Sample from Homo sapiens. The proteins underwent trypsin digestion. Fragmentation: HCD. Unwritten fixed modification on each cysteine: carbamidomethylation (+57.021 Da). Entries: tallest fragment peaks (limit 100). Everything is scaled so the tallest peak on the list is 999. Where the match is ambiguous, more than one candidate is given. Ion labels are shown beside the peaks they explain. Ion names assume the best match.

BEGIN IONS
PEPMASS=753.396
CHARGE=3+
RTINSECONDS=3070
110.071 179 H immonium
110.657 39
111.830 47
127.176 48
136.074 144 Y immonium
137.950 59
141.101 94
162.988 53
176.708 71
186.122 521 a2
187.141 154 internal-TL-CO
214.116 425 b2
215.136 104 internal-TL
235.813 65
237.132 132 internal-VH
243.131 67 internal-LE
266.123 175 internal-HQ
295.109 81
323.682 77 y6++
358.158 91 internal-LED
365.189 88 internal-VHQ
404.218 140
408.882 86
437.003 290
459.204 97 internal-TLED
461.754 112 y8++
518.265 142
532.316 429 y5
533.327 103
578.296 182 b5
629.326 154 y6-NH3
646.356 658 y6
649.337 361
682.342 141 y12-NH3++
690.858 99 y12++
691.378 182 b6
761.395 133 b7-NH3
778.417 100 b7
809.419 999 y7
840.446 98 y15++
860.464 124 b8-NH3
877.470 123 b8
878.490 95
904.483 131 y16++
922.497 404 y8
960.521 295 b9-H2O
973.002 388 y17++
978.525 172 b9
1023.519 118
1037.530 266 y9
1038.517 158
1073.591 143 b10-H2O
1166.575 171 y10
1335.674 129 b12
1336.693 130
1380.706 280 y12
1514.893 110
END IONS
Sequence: NVVHQLSVTLEDLYNGATRK via the M+1 peak, probability 90%
PTMs: none
Formula: C98H161N29O32
Calculated mass: 2256.1862 Da
Explained intensity: 78%
Bond coverage: 14 of 19
Species: Homo sapiens
Neutral mass: 2257.166 Da (M+1 peak)
Order taken from the database: N1-V2, G16-K20